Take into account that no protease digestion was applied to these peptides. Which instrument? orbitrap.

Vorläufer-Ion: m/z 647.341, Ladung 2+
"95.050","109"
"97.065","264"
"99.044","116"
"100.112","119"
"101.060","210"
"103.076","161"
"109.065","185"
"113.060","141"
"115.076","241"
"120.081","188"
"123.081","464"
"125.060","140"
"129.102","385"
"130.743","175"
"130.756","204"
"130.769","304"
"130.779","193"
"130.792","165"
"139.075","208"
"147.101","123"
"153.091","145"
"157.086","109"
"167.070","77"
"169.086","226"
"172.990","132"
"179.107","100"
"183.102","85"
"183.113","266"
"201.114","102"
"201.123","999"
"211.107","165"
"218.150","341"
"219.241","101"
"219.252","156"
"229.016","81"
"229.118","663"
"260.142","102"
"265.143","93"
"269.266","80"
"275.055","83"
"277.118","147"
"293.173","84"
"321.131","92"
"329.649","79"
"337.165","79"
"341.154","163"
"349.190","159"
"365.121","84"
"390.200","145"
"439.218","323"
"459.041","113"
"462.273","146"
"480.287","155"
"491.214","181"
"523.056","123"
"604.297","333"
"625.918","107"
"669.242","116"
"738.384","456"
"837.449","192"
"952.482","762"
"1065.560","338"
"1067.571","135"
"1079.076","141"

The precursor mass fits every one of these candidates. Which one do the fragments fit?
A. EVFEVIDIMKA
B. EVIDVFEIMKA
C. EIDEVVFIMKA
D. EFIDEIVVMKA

EVIDVFEIMKA, choice B. Ion matches (b and y): 6 for A, 8 for B, 3 for C and 4 for D.

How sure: confident, 99%
Fragment assignments: immonium F (120.081) | a2 (201.123) | b2-H2O (211.107) | y2 (218.150) | b2 (229.118) | y3 (349.190) | internal FEI (390.200) | b4-H2O (439.218) | y4 (462.273) | internal DVFE (491.214) | y6 (738.384) | y7 (837.449) | y8 (952.482) | y9 (1065.560)